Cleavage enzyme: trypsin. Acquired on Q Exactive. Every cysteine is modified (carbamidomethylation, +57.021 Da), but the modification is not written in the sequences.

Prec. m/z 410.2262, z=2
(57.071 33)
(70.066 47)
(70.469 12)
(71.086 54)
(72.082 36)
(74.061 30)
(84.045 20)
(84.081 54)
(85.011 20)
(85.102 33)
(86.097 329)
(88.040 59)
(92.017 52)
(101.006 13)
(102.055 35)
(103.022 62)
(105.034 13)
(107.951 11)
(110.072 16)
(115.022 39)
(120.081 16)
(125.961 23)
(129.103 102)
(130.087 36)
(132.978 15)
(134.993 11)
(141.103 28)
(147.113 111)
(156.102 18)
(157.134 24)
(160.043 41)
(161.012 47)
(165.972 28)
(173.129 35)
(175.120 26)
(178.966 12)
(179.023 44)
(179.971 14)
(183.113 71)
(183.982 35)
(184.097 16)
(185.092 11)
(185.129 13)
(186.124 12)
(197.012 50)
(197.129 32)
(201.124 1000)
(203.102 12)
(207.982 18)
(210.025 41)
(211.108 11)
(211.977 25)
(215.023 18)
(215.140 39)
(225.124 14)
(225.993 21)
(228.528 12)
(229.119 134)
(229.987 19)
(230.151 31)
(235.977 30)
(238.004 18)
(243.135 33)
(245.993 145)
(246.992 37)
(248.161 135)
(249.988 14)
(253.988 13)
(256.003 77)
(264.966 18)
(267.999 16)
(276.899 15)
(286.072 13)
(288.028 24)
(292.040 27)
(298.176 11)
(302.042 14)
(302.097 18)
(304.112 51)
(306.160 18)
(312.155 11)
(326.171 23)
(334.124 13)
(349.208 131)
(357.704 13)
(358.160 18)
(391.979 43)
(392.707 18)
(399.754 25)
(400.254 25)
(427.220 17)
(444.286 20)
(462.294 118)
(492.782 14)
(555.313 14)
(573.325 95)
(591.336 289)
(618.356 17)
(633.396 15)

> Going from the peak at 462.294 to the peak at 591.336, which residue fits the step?
They sit 129.042 apart, and that matches glutamate (E) (residue mass 129.043).

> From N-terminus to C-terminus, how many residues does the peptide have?
7 residues long.

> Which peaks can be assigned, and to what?
74.06	imm. T
84.05	imm. E-H2O
84.08	imm. K-NH3
86.10	imm. L/I
88.04	a1
102.06	imm. E
129.10	y1-H2O
130.09	y1-NH3
147.11	y1
185.09	int. TT-H2O
197.13	int. LT-H2O
201.12	a2
203.10	int. TT
211.11	b2-H2O
215.14	int. LT
225.12	int. LE-H2O
229.12	b2
230.15	y2-H2O
243.14	int. LE
248.16	y2
349.21	y3
358.16	b3
444.29	y4-H2O
462.29	y4
573.33	y5-H2O
591.34	y5

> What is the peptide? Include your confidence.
{"DLELTTK": 0.98}